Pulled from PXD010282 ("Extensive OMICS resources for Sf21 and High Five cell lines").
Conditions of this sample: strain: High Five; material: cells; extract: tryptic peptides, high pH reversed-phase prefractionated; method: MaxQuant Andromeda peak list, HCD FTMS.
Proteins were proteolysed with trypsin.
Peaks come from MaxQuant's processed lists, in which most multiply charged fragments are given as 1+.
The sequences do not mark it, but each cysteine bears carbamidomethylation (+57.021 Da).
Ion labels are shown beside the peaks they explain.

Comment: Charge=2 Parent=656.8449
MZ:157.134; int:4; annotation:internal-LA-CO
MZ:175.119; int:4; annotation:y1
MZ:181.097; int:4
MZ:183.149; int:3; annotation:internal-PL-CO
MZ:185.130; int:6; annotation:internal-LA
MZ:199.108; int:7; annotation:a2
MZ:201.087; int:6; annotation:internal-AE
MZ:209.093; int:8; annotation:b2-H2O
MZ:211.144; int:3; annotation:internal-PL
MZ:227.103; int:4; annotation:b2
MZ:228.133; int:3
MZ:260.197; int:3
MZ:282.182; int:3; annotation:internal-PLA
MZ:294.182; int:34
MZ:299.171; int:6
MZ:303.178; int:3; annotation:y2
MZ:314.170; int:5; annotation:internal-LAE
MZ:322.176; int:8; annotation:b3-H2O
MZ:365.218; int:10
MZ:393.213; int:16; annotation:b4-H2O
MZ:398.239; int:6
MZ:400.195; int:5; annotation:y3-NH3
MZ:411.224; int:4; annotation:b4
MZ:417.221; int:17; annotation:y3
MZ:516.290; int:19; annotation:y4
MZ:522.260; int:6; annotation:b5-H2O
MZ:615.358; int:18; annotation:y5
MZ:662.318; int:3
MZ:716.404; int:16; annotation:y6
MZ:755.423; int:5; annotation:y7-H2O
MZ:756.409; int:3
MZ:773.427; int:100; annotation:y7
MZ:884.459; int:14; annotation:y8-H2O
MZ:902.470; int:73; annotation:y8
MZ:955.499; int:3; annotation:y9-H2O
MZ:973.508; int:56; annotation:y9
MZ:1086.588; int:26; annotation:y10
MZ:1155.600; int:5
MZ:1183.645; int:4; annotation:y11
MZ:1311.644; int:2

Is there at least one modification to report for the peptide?
Nope.

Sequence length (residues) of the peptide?
Its length is 12 residues.

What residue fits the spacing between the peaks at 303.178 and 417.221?
The interval measures 114.043 and matches asparagine (N), residue mass 114.043.

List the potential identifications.
EPLAEGTVVNQR
Chance of being right: 0.99

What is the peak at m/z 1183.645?
Identity of m/z 1183.645: y11 - the last 11 residues (PLAEGTVVNQR), charge 1+.

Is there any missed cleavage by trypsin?
Zero missed sites.

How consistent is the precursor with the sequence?
Computed m/z 656.8464, giving -2.3 ppm error.

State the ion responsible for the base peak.
The ion y7 accounts for m/z 773.427: the last 7 residues (GTVVNQR), charge 1+.